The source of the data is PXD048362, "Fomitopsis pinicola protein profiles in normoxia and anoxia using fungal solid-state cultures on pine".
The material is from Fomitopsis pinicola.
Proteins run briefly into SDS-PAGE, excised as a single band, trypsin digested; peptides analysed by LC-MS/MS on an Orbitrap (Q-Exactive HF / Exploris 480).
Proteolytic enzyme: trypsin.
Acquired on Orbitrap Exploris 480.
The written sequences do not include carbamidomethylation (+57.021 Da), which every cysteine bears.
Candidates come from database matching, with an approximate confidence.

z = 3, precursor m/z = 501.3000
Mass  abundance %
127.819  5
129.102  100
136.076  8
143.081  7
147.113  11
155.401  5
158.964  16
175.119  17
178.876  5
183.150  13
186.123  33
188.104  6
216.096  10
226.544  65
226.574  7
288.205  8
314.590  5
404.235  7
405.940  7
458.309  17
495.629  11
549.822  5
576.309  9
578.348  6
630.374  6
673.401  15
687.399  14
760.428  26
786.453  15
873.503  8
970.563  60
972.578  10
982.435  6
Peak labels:
175.119,y1 +R
288.205,y2 +I
458.309,y4 +AV
673.401,y6 +SQ
760.428,y7 +S
873.503,y8 +L
970.563,y9 +P
578.348,y11^2+ +GK
687.399,y13^2+ +AF
404.235,b4
495.629,parent-17^3+
Proposed sequence: KAFGKPLSSQAVIR
Match confidence: very strong, 99%
Modifications: none | Calculated monoisotopic mass: 1500.8776 Da | Error: +0.3 ppm | Explained intensity: 35% | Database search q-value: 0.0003 | Neutral mass: 1500.878 Da | Residues the ladder does not order: A2-F3, S9-Q10, A11-V12